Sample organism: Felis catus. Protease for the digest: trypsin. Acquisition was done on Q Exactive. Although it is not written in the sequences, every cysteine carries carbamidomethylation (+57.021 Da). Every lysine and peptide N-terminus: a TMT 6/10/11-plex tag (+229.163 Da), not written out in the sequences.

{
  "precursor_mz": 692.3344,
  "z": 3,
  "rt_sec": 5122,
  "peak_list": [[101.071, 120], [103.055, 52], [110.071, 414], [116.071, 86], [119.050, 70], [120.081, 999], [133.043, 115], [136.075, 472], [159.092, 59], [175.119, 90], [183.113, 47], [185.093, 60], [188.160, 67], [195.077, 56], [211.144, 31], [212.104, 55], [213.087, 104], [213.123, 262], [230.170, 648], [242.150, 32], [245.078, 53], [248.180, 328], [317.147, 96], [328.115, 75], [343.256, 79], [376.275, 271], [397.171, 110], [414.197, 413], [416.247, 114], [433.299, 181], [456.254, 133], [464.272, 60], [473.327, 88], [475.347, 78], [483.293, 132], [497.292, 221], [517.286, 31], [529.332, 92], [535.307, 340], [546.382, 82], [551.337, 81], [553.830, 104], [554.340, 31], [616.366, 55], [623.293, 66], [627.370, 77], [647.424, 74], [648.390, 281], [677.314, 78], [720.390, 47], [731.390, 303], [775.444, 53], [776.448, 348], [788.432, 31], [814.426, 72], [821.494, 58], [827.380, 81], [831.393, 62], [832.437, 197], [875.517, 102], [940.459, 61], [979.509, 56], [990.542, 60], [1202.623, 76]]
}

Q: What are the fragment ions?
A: 317.147 [y3], 414.197 [y4], 416.247 [b1], 529.332 [b2], 616.366 [b3], 731.390 [b4], 832.437 [b5], 979.509 [b6], 831.393 [b12++], 397.171 [y4-NH3], 814.426 [b5-H2O], 110.071 [H immonium], 120.081 [F immonium], 133.043 [C(cam) immonium], 159.092 [W immonium], 230.170 [cleaved tag]

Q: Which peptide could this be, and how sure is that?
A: WLSDTFTCNVAHPPSN
Conf.: secure, 99%

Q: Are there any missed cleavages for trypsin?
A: Missed cleavages: none.

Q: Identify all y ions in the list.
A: y3 and y4.

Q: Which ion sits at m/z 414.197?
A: That's y4 at m/z 414.197, in other words the last 4 residues (PPSN), charge 1+.

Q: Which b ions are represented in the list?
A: b1, b2, b3, b4, b5, b6 and b12.